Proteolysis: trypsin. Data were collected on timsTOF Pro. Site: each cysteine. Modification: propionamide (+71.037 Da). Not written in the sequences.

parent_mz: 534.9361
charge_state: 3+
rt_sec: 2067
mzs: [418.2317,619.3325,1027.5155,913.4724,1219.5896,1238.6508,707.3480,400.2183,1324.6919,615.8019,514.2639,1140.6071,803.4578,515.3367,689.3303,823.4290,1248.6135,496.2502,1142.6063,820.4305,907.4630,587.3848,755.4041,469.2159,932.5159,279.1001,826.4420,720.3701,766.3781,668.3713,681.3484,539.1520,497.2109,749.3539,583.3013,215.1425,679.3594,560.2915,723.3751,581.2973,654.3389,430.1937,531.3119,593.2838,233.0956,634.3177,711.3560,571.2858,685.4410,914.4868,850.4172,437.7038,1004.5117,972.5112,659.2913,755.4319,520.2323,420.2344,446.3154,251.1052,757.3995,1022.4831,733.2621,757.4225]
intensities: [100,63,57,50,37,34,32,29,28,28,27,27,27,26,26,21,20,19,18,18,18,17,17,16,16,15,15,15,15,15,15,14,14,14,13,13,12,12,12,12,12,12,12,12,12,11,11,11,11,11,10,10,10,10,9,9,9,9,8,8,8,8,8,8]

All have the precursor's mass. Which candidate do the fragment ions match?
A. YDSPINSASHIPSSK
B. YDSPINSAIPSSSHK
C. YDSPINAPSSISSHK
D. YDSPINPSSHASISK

Choice A (YDSPINSASHIPSSK).

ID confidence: 99%
What each peak is: {"y4": 418.2317, "y12^2": 619.3325, "y10": 1027.5155, "y9": 913.4724, "y4-H2O": 400.2183, "y13": 1324.6919, "y10^2": 514.2639, "y11": 1140.6071, "y7": 755.4041, "b2": 279.1001, "y8": 826.4420, "y14^2": 720.3701, "y6": 668.3713, "y13-NH3^2": 654.3389, "y5": 531.3119, "b11^2": 593.2838, "y14-H2O^2": 711.3560, "a2": 251.1052}